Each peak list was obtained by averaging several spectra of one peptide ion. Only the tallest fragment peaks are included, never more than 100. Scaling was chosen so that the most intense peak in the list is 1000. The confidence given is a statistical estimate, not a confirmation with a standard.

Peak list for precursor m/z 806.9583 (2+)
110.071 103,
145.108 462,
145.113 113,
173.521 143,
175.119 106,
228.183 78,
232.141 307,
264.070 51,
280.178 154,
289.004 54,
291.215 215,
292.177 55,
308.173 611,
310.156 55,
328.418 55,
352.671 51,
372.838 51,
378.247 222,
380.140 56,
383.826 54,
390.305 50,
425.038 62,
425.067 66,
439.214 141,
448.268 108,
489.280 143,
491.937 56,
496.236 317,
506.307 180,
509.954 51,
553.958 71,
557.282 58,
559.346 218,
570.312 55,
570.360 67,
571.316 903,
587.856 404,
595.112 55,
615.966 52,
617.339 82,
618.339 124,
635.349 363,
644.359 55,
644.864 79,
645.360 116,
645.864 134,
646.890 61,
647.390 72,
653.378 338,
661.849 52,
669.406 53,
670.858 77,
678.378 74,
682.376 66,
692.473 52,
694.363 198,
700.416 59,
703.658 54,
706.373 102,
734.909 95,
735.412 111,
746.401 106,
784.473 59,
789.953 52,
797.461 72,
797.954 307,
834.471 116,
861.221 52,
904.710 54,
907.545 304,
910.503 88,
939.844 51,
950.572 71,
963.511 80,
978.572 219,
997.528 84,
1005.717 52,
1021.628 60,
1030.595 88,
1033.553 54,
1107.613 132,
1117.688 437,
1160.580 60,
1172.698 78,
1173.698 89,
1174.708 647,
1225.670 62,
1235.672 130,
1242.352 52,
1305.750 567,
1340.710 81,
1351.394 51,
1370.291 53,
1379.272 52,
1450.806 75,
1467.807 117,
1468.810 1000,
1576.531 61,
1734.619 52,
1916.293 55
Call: (+144.10)-YMGPLK(+144.10)EQSK(+144.10) (very strong, 99%)
Matched intensity: 51%
Cleavages seen: 8 of 9
Protein match: High molecular weight rhoptry protein 3 (RhopH3, Q8I395)
Residues: 783-792
Order not shown by the fragments: P4-L5
Peak identities: y8+ 1174.708 | b1+ 308.173 | y9+ 1305.750 | intact tag 145.108 | y7+ 1117.688 | y8++ 587.856 | y4+ 635.349 | y9++ 653.378 | b3+ 496.236 | parent-H2O++ 797.954 | y5+ 907.545 | y2+ 378.247 | b6+ 978.572 | y7++ 559.346 | y1+ 291.215 | y3+ 506.307 | a1+ 280.178 | y3-NH3+ 489.280 | b2+ 439.214 | y9-NH3++ 2nd isotope 645.864 | b7+ 1107.613 | b8+ 1235.672 | b8++ 618.339 | y9-NH3++ isotope 645.360 | b5+ 706.373 | y4-H2O+ 617.339 | y9-NH3++ 644.864 | a5+ 678.378 | a6+ 950.572 | b9++ 661.849

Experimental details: The sample was prepared from Plasmodium falciparum. Fragmentation method: HCD.